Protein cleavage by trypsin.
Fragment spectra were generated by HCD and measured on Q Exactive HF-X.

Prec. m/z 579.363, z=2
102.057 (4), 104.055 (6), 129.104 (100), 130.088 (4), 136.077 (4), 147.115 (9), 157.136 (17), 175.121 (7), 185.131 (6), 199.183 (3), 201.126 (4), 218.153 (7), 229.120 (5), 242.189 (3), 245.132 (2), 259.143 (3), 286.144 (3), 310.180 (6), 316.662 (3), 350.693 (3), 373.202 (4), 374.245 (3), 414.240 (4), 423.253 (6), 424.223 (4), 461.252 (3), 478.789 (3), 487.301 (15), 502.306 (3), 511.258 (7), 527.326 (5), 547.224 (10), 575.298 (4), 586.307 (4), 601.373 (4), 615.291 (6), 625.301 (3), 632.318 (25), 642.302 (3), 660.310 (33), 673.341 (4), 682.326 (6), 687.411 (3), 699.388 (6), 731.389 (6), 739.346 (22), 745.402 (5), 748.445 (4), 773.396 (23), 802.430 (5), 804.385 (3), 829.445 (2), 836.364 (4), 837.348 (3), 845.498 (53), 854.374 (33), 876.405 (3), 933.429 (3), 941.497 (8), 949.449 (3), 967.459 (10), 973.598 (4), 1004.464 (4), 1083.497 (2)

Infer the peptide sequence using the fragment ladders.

The precursor ion (m/z 579.363, charge 2+) has a neutral mass of 1156.711 Da.

For the y series, read from the C-terminus and start from water plus a proton (19.018):
y1 147.115: +128.097 = K
y3 374.245: +227.130 = a gap that fits A + R, or L/I + N, or Q + V (order open)
y4 502.306: +128.061 = Q
y5 601.373: +99.067 = V
y6 748.445: +147.072 = F
y7 845.498: +97.053 = P
y8 973.598: +128.100 = K
What remains between the final y ion and the whole peptide (MH+)? 184.12 = a gap that fits A + L/I (order open)

Sequence with mass gaps: [gap 184.12]KPFVQ[gap 227.130]K.

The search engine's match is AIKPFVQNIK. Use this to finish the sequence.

184.12: AI, 184.121 by calculation
227.130: NI, 227.127 by calculation
The whole peptide comes to 1156.697 Da, against 1156.711 measured.

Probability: 0.99
Fragment ions:
129.10 y1-H2O+
130.09 y1-NH3+
147.12 y1+
157.14 a2+
185.13 b2+
242.19 y2-H2O+
374.25 y3+
423.25 y7++
478.79 y8-NH3++
487.30 y8++
502.31 y4+
586.31 int(PFVQN)
601.37 y5+
699.39 int(PFVQNI)
748.45 y6+
845.50 y7+
973.60 y8+
Likely co-fragmented peptide: KGEMINMEAVGNGQTR (3+), giving y1+ 175.12, y4+ 461.25, y5+ 575.30, y6+ 632.32, b6+ 673.34, y7+ 731.39, y8+ 802.43, b7+ 804.39, b8+ 933.43, b9+ 1004.46